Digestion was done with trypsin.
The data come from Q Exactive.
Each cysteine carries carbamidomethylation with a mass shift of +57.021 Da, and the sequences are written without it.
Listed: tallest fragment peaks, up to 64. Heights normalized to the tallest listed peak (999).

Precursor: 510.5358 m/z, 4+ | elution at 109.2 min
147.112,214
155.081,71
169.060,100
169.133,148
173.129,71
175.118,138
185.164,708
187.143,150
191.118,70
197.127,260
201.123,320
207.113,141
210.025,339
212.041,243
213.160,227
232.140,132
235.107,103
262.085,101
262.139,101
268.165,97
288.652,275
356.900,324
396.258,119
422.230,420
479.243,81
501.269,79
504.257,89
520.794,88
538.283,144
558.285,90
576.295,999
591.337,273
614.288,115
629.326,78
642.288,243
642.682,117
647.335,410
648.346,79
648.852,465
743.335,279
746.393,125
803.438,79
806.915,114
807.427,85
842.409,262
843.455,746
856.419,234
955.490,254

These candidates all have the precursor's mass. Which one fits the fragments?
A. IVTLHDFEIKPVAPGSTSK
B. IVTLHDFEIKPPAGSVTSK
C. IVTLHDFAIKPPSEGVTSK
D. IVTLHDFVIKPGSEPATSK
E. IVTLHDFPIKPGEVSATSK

Answer: A (IVTLHDFEIKPVAPGSTSK). b and y ion matches: 13 for A, 10 for B, 6 for C, 6 for D and 5 for E.

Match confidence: 99%
Annotated peaks: 147.112 = y1; 155.081 = internal-PG; 169.133 = internal-PV-CO; 173.129 = internal-VT-CO; 185.164 = a2; 197.127 = internal-PV; 201.123 = internal-VT; 213.160 = b2; 268.165 = internal-PVA; 288.652 = y6++; 396.258 = internal-KPVA; 422.230 = y4; 479.243 = y5; 538.283 = y15+++; 558.285 = y6-H2O; 576.295 = y6; 629.326 = y7-H2O; 642.682 = y18+++; 647.335 = y7; 746.393 = y8; 806.915 = y15++; 843.455 = y9; 955.490 = b8